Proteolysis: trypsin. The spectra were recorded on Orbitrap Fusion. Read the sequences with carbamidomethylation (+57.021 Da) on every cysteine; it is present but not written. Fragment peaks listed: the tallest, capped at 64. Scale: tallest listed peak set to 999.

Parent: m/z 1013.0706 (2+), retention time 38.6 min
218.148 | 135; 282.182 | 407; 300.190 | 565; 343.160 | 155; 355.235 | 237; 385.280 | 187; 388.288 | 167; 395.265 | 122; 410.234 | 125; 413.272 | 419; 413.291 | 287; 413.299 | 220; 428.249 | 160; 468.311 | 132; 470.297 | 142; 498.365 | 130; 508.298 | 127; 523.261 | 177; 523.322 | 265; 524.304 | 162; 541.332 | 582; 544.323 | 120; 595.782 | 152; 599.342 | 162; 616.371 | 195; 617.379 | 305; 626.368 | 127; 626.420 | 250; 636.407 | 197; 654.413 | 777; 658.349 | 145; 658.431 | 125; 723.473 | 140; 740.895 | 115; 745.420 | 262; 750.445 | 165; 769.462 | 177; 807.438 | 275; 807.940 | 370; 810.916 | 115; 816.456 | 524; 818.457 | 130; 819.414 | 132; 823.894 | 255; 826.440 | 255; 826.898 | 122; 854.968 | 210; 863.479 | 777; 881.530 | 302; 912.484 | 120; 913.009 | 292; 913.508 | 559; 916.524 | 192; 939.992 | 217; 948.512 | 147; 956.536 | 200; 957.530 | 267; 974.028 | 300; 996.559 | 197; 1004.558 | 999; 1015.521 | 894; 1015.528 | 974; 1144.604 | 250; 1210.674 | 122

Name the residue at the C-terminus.
Residue: lysine (K).

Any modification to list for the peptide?
Negative.

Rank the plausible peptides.
ISVIQLNLNDVAENNLKK
Conf.: 99%
Next best: none

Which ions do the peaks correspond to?
b3-H2O = 282.18, b3 = 300.19, int. LND = 343.16, int. IQL = 355.24, a4 = 385.28, y3 = 388.29, b4-H2O = 395.27, b4 = 413.27, int. SVIQ = 428.25, b5-H2O = 523.32, b5-NH3 = 524.30, b5 = 541.33, y5-NH3 = 599.34, y5 = 616.37, a6 = 626.42, b6-H2O = 636.41, b6 = 654.41, y6 = 745.42, b7-H2O = 750.45, y7 = 816.46, y15-NH3 2+ = 854.97, y15 2+ = 863.48, b8 = 881.53, y16 2+ = 913.01, y16 2+ 13C = 913.51, y17 2+ = 956.54, precursor-NH3 2+ = 1004.56, y10 = 1144.60

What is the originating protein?
N-carbamoylputrescine amidase (SAMN02927916_2465, A0ABY0LRG4, Flavobacterium anhuiense), residues 15 to 32; number of other genes with the same peptide: 1.